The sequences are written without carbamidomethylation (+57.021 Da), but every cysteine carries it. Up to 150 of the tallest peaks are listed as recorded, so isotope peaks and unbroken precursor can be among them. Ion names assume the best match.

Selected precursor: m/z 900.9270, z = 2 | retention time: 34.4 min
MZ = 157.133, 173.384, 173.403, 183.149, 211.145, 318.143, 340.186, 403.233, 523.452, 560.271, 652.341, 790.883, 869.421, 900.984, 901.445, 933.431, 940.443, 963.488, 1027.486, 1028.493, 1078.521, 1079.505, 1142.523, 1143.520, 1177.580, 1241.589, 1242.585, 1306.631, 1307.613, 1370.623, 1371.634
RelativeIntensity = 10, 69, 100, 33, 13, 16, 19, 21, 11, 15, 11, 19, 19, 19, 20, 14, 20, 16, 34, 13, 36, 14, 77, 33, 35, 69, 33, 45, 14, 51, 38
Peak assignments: 869.421 y7 | 940.443 y8 +A | 1027.486 y9 +S | 1142.523 y10 +D | 1241.589 y11 +V | 1370.623 y12 +E | 790.883 y14(2+) +PI | 318.143 b3 +YGP | 560.271 b5 +IE | 963.488 y9-CH4SO | 1078.521 y10-CH4SO | 1177.580 y11-CH4SO | 1306.631 y12-CH4SO | 183.149 internal PI-CO | 211.145 internal PI | 340.186 internal PIE | 1028.493 y9 iso1 | 1143.520 y10 iso1 | 1242.585 y11 iso1 | 1371.634 y12 iso1
Best hit: YGPIEVDSASM[+15.9949]IEFAR, 99%
Elemental formula: C79H121N19O27S | Monoisotopic mass: 1799.8400 Da | Precursor error: -0.3 ppm | Explained intensity: 68% | Cleavages seen: 8 of 15 | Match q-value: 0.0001 | Protein match: Bifunctional aldehyde dehydrogenase/enoyl-CoA hydratase (FEAC_01770, A0A0D8FY84) | Protein positions: 17-32 | Protein's organism: Ferrimicrobium acidiphilum | Neutral mass: 1799.839 Da | Order not shown by the fragments: Y1-G2, S10-R16

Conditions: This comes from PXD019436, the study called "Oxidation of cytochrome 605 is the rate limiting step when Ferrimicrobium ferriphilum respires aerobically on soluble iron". Sample from Ferrimicrobium acidiphilum DSM 19497. The sample: run type: fraction series; strain: DSM 19497; material: cells; fraction: basic reverse phase fraction 10. Enzymatic digestion was performed using trypsin. Instrument and fragmentation method: Orbitrap Fusion, HCD.